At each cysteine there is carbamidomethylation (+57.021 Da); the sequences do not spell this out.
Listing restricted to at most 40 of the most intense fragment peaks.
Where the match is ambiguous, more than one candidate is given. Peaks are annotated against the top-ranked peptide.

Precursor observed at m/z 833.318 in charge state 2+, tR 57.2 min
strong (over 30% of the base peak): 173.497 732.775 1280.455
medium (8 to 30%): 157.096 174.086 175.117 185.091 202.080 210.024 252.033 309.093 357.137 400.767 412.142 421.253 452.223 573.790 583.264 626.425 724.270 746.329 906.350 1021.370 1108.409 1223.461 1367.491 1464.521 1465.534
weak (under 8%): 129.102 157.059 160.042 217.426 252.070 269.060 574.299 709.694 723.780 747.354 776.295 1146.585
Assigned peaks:
m/z 175.117: y1 +R
m/z 452.223: y3 +NY
m/z 583.264: y4 +M
m/z 746.329: y5 +Y
m/z 906.350: y6 +C
m/z 1021.370: y7 +D
m/z 1108.409: y8 +S
m/z 1223.461: y9 +D
m/z 1280.455: y10 +G
m/z 1367.491: y11 +S
m/z 1464.521: y12 +P
m/z 732.775: y12++
m/z 776.295: y13++ +S
m/z 202.080: b2 +NS
m/z 723.780: y12-H2O++
m/z 724.270: y12-NH3++
m/z 174.086: a2
m/z 157.096: internal SP-CO
m/z 185.091: internal SP
m/z 357.137: internal PSGD
m/z 1465.534: y12 isotope
Proposed sequence: NSPSGDSDCYMNYR
Certainty: almost certain, 99%
Mods: only the fixed ones
Monoisotopic mass: 1664.6195 Da
Cleavages seen: 12 of 13
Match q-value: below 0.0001
From protein: Leucine-rich repeat-containing protein 25 (Lrrc25, Q8K1T1)

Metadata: The specimen is from Mus musculus. Protein digestion was performed with trypsin. Acquisition details: instrument Orbitrap Fusion Lumos, fragmentation HCD.